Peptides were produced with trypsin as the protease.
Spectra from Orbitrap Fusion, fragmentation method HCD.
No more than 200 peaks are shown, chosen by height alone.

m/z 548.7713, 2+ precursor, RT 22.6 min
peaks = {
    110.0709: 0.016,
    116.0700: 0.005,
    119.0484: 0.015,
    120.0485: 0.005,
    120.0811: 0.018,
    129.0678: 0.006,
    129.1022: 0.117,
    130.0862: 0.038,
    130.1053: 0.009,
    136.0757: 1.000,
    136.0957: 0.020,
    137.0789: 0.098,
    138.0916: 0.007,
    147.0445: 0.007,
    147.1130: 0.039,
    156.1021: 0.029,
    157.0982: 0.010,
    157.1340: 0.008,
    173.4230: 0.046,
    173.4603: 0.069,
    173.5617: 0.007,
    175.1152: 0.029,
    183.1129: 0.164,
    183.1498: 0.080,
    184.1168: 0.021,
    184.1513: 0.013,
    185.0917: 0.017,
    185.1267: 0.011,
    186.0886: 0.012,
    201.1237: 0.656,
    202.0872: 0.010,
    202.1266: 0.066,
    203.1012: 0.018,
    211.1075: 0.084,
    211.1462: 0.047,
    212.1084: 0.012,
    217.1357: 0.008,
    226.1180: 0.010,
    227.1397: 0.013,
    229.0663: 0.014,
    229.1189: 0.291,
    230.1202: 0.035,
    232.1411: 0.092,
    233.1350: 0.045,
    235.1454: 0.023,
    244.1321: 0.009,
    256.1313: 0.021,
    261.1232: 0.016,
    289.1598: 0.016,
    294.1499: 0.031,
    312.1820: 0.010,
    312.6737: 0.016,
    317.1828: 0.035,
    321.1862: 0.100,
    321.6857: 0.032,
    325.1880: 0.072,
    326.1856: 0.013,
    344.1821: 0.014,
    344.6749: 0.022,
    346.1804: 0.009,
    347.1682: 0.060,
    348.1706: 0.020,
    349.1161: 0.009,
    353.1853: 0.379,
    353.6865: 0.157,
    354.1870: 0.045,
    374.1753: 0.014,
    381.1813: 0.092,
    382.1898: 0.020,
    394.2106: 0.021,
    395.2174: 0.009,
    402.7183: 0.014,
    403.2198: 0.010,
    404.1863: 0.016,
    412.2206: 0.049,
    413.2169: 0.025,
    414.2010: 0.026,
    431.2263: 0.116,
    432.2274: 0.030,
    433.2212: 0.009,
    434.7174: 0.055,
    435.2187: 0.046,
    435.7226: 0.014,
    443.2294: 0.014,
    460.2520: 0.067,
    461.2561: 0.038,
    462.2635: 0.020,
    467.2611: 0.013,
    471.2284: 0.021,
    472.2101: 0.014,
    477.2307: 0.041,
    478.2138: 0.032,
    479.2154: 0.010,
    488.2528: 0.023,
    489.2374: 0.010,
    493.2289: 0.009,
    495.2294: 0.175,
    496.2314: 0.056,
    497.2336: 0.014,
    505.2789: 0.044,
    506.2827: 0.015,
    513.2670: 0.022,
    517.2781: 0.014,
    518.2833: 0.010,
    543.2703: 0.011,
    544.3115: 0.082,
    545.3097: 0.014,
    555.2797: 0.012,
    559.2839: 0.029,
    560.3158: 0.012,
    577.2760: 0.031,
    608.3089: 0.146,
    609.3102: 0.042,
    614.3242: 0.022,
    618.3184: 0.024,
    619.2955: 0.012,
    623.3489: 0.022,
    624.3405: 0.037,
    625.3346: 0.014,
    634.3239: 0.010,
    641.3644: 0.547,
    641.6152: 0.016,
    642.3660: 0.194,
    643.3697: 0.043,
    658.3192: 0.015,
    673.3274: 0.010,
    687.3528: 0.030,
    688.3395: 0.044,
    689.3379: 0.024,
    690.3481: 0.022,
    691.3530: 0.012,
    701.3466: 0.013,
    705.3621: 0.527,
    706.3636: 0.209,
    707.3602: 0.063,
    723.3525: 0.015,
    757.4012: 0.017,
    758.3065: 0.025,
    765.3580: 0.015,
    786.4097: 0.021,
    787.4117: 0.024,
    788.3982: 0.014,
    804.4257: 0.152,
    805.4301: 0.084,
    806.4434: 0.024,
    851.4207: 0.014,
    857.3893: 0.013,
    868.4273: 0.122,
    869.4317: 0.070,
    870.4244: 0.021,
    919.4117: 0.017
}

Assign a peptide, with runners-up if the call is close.
EVYPLNSM(ox)K (prob. 99%)

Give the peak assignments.
y1-H2O+ (129.1022), y1-NH3+ (130.0862), y1-H2O+ M+1 (130.1053), immonium Y (136.0757), immonium Y M+1 (137.0789), y1+ (147.1130), int. PL-CO (183.1498), int. PL-CO M+1 (184.1513), a2+ (201.1237), a2+ M+1 (202.1266), b2-H2O+ (211.1075), int. PL (211.1462), b2-H2O+ M+1 (212.1084), b2+ (229.1189), b2+ M+1 (230.1202), int. YP (261.1232), y2+ (294.1499), y3-CH4SO+ (317.1828), y6-CH4SO++ (321.1862), y6-CH4SO++ M+1 (321.6857), int. PLN (325.1880), y6-H2O++ (344.1821), y6-NH3++ (344.6749), int. NSM(ox) (349.1161), y6++ (353.1853), y6++ M+1 (353.6865), y6++ M+2 (354.1870), b3-H2O+ (374.1753), y3+ (381.1813), y7-CH4SO++ (402.7183), y7-CH4SO++ M+1 (403.2198), int. PLNS (412.2206), y4-CH4SO+ (431.2263), y4-CH4SO+ M+1 (432.2274), y7++ (434.7174), y7++ M+1 (435.2187), y7++ M+2 (435.7226), b4-H2O+ (471.2284), int. YPLN (488.2528), b4+ (489.2374), y4+ (495.2294), y4+ M+1 (496.2314), y4+ M+2 (497.2336), y5-CH4SO+ (544.3115), y5-CH4SO+ M+1 (545.3097), y5+ (608.3089), y5+ M+1 (609.3102), y6-CH4SO+ (641.3644), y6-CH4SO+ M+1 (642.3660), y6-CH4SO+ M+2 (643.3697), y6-H2O+ (687.3528), y6-NH3+ (688.3395), y6-NH3+ M+1 (689.3379), y6+ (705.3621), y6+ M+1 (706.3636), y7-CH4SO+ (804.4257), y7-CH4SO+ M+1 (805.4301), y7+ (868.4273), y7+ M+1 (869.4317)

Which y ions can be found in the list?
y1, y2, y3, y4, y5, y6 and y7.

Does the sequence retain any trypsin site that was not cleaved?
Missed cleavages: none.